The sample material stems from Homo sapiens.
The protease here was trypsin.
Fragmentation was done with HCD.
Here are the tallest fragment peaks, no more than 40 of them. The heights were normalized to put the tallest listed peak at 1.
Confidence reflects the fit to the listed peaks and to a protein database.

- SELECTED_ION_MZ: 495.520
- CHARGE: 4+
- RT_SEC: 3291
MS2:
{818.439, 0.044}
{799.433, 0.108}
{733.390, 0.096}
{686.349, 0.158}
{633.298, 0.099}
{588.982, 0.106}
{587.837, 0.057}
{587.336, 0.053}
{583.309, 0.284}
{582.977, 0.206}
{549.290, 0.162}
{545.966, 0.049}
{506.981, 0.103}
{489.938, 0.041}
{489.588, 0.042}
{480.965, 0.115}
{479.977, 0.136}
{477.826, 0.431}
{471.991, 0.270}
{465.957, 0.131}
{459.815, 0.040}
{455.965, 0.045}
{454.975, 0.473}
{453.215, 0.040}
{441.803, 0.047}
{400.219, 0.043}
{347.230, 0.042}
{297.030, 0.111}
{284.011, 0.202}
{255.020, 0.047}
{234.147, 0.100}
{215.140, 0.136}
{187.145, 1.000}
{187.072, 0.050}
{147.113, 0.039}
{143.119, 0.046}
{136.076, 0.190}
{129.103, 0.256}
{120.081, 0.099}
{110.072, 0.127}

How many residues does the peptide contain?
17 amino acid residues.

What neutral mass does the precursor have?
From (m/z − 1.00728) × 4 we get 1978.051 Da.

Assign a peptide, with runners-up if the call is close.
TIEGIYEKFVIHSDLSK (99%)

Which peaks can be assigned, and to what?
147.113	y1
234.147	y2
347.230	y3
549.290	y5
686.349	y6
799.433	y7
400.219	y7++
587.336	y10++
733.390	y12++
818.439	y14++
545.966	y14+++
588.982	y15+++
215.140	b2
129.103	y1-H2O
187.145	a2
187.072	EG internal
110.072	Imm-H
120.081	Imm-F
136.076	Imm-Y
587.837	y10++ iso1

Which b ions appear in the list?
b2.